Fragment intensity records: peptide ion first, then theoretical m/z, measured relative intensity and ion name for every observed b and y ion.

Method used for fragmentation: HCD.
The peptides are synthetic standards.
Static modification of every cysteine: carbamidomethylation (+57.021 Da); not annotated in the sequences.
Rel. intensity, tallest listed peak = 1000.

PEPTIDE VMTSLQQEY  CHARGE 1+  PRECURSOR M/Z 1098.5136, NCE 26
[
182.08,160 y1
231.12,164 b2
311.12,176 y2
332.16,193 b3
419.20,185 b4
439.18,440 y3
532.28,666 b5
567.24,759 y4
660.34,1000 b6
680.33,221 y5
767.36,120 y6
788.40,898 b7
868.40,235 y7
917.44,917 b8
999.45,38 y8
]

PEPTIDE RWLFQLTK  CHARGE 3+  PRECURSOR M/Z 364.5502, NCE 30
[
147.11,392 y1
248.16,433 y2
343.19,256 b2
361.24,207 y3
456.27,1000 b3
489.30,107 y4
603.34,234 b4
636.37,44 y5
731.40,25 b5
]

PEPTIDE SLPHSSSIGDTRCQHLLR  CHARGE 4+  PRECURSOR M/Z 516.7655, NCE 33
[
175.12,176 y1
201.12,181 b2
288.20,85 y2
361.87,730 y8+++
401.29,135 y3
419.22,81 y10+++
456.91,28 y11+++
485.92,30 y12+++
491.24,20 b10++
522.27,36 b5
538.35,31 y4
542.30,1000 y8++
543.94,58 y14+++
589.63,493 y15+++
592.95,202 b16+++
599.81,135 y9++
609.30,35 b6
619.81,69 b12++
621.98,393 y16+++
628.32,911 y10++
684.86,150 y11++
696.33,83 b7
728.38,191 y12++
771.89,203 y13++
815.41,734 y14++
826.44,29 y6
883.94,95 y15++
981.46,24 b10
]

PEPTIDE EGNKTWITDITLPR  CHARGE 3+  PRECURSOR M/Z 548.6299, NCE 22
[
175.12,44 y1
187.07,17 b2
243.66,21 y4++
272.17,174 y2
300.20,75 y5++
357.71,22 y6++
358.67,17 b6++
385.26,219 y3
408.23,124 y7++
415.21,46 b7++
464.78,30 y8++
465.74,44 b8++
486.30,1000 y4
523.25,160 b9++
579.79,52 b10++
599.39,287 y5
630.32,36 b11++
714.41,382 y6
729.41,22 y12++
815.46,358 y7
829.42,123 b7
928.55,22 y8
930.47,34 b8
1045.49,128 b9
]

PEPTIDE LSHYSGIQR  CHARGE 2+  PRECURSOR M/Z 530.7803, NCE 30
[
175.12,83 y1
201.12,33 b2
338.18,180 b3
430.72,1000 y7++
473.28,82 y4
474.24,401 y8++
501.25,45 b4
560.32,477 y5
588.28,13 b5
723.38,715 y6
758.38,13 b7
860.44,100 y7
886.44,9 b8
947.47,36 y8
]

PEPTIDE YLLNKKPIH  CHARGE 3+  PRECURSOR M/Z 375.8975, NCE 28
[
156.08,1000 y1
183.61,21 y3++
247.66,8 y4++
269.16,75 y2
277.15,99 b2
311.71,50 y5++
316.69,24 b5++
366.21,565 y3
368.73,382 y6++
390.24,7 b3
425.27,657 y7++
481.81,460 y8++
494.31,237 y4
504.28,6 b4
622.40,152 y5
736.45,226 y6
849.53,25 y7
]

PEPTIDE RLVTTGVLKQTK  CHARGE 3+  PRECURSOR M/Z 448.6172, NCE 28
[
147.11,82 y1
248.16,62 y2
252.66,29 y4++
270.19,68 b2
309.20,238 y5++
314.69,15 b6++
358.74,103 y6++
364.23,19 b7++
369.26,198 b3
376.22,162 y3
387.25,146 y7++
437.77,98 y8++
470.31,209 b4
488.30,26 y9++
504.31,492 y4
548.85,77 b10++
571.36,110 b5
599.37,130 b11++
617.40,735 y5
628.38,1000 b6
716.47,99 y6
727.45,476 b7
773.49,238 y7
840.53,166 b8
874.54,60 y8
968.63,57 b9
975.58,19 y9
]

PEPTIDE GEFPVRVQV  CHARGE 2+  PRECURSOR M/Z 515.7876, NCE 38
[
118.09,31 y1
187.07,220 b2
246.14,13 y2
334.14,14 b3
345.21,7 y3
349.22,213 y6++
422.76,6 y7++
431.19,5 b4
457.25,2 b8++
501.31,131 y4
600.38,217 y5
686.36,25 b6
697.44,1000 y6
785.43,5 b7
844.50,142 y7
913.49,8 b8
]

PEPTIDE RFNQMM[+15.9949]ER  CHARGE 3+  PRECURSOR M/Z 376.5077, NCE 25
[
175.12,512 y1
209.61,78 b3++
304.16,507 y2
418.22,962 b3
451.20,1000 y3
546.28,938 b4
582.24,587 y4
]